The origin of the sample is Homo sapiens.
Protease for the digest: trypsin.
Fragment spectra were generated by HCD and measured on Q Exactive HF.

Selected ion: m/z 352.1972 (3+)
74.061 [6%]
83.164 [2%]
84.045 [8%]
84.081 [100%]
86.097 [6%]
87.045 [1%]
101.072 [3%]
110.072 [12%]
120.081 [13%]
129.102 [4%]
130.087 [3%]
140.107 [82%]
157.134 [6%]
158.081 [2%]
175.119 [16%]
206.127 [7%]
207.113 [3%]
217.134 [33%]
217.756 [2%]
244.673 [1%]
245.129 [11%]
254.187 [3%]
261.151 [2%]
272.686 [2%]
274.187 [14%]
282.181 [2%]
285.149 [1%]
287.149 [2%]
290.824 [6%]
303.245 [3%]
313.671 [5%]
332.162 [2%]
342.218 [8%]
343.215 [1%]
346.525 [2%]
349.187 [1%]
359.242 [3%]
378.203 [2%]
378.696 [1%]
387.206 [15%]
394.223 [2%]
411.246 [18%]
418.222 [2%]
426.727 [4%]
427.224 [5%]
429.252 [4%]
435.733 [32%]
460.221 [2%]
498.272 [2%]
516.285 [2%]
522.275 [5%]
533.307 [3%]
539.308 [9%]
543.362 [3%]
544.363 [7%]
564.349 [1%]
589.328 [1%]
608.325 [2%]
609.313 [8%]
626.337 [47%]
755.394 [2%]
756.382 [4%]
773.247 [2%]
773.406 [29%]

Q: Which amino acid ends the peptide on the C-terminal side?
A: R, that is, arginine.

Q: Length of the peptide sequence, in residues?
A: It has 9 residues.

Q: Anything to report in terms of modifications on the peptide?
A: No.

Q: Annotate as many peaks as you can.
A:
* 175.119 = y1
* 274.187 = y2
* 411.246 = y3
* 206.127 = y3²⁺
* 626.337 = y5
* 313.671 = y5²⁺
* 349.187 = y6²⁺
* 394.223 = y3-NH3
* 608.325 = y5-H2O
* 609.313 = y5-NH3
* 74.061 = a1
* 346.525 = precursor-NH3³⁺
* 84.045 = Q-NH3 immonium
* 84.081 = K-NH3 immonium
* 101.072 = Q immonium
* 110.072 = H immonium

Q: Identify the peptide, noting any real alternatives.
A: TQKATNHVR
Reliability: 0.99
Other candidates: none

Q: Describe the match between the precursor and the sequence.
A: The mass error is +1.7 ppm, as the calculated m/z is 352.1966.

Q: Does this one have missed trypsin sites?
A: Missed cleavages: 1; C-terminal to K3.

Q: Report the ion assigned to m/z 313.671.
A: Ion y5²⁺ is the peak at m/z 313.671: the last 5 residues (TNHVR), charge 2+.

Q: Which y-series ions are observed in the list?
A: y1, y2, y3, y5 and y6.